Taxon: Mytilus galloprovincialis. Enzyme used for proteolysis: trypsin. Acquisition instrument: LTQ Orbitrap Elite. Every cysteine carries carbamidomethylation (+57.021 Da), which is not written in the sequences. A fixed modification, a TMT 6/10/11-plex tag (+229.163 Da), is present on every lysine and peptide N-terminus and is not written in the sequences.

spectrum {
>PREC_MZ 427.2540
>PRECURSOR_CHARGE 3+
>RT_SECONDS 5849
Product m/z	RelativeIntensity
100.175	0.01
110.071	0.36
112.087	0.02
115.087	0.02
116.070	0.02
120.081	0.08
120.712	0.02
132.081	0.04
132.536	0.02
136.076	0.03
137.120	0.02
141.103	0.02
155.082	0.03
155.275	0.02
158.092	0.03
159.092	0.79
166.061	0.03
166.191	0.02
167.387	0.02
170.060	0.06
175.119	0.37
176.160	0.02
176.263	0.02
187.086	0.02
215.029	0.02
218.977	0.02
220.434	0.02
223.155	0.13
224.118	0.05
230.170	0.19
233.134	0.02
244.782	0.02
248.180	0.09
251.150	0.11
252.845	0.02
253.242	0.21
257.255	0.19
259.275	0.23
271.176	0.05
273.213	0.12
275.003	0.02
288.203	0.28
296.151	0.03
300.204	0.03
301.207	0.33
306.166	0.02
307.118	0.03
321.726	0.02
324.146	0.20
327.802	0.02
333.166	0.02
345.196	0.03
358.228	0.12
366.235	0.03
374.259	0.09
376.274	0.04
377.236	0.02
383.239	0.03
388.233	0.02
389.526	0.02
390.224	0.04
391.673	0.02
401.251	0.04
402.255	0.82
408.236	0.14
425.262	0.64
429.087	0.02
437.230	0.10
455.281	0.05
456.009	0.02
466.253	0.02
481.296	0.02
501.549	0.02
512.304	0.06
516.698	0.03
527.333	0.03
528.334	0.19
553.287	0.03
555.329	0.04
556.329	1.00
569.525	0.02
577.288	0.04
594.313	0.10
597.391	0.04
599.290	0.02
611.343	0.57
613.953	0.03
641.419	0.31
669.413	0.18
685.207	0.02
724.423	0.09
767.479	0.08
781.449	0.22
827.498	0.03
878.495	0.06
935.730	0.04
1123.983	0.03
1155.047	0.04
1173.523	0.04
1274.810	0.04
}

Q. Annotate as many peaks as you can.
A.
y1: 175.12
y2: 288.20
y3: 425.26
y4: 611.34
y5: 724.42
y6: 781.45
y7: 878.50
b1: 301.21
b2: 402.26
b4: 556.33
b5: 669.41
y1-NH3: 158.09
y2-NH3: 271.18
y3-NH3: 408.24
y4-NH3: 594.31
b3-H2O: 481.30
a1: 273.21
a2: 374.26
a4: 528.33
a5: 641.42
internal PG: 155.08
internal HL-CO: 223.16
internal HL: 251.15
internal WH-CO: 296.15
internal WH: 324.15
internal LWH: 437.23
Imm-H: 110.07
Imm-R-NH3: 112.09
Imm-W: 159.09
cleaved tag: 230.17

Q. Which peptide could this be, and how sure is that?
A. ATPGLWHLR, 99%

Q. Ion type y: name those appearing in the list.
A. y1, y2, y3, y4, y5, y6 and y7.

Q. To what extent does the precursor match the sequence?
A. The expected m/z is 427.2539, making the error +0.1 ppm.